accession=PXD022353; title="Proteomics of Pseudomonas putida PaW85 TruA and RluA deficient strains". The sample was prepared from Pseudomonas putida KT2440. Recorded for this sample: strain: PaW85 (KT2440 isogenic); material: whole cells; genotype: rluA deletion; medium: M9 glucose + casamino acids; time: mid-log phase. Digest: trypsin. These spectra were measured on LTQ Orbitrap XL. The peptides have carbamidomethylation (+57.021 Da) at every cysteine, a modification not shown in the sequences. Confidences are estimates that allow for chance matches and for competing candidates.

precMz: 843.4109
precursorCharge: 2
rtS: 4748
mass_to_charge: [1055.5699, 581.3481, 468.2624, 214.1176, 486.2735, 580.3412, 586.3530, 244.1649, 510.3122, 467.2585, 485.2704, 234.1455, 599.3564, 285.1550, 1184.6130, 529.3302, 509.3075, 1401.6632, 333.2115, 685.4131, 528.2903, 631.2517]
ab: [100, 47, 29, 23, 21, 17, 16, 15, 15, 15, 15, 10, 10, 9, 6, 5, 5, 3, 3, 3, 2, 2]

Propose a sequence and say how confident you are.
VNAGCEPGTDVGPVVSK
Assignment confidence: 99%

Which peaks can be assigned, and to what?
214.1176 -> b2, 234.1455 -> y2, 285.1550 -> b3, 333.2115 -> y3, 528.2903 -> y11^2, 529.3302 -> y5, 586.3530 -> y6, 631.2517 -> b6, 685.4131 -> y7, 1055.5699 -> y11, 1184.6130 -> y12, 1401.6632 -> y14

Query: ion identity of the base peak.
You are looking at y11 at m/z 1055.5699, which corresponds to the last 11 residues (PGTDVGPVVSK), charge 1+.